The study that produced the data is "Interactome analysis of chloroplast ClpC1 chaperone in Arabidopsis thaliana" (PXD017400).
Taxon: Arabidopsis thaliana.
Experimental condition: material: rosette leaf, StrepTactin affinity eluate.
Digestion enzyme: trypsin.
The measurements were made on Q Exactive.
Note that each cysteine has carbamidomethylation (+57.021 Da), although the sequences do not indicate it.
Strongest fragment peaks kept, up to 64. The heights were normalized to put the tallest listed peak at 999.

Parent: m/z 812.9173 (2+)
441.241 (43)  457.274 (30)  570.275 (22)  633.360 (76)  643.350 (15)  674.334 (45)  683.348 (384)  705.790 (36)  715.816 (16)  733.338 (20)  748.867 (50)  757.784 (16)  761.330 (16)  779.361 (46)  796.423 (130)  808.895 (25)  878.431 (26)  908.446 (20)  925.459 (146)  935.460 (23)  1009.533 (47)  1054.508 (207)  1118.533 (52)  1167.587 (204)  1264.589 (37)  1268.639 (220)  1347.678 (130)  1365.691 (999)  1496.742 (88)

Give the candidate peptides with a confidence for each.
KMPTLEEYGTNLTK - near certain

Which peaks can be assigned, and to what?
- 457.274: y4-18
- 570.275: internal-PTLEE
- 633.360: y6
- 674.334: y12-18^2
- 683.348: y12^2
- 733.338: internal-PTLEEY
- 748.867: y13^2
- 796.423: y7
- 908.446: y8-17
- 925.459: y8
- 1054.508: y9
- 1167.587: y10
- 1264.589: b11
- 1268.639: y11
- 1347.678: y12-18
- 1365.691: y12
- 1496.742: y13

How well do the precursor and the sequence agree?
The error is +1.4 ppm relative to the theoretical m/z of 812.9162.

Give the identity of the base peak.
The m/z 1365.691 peak is y12, meaning the last 12 residues (PTLEEYGTNLTK), charge 1+.

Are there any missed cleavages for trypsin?
1 found, after K1.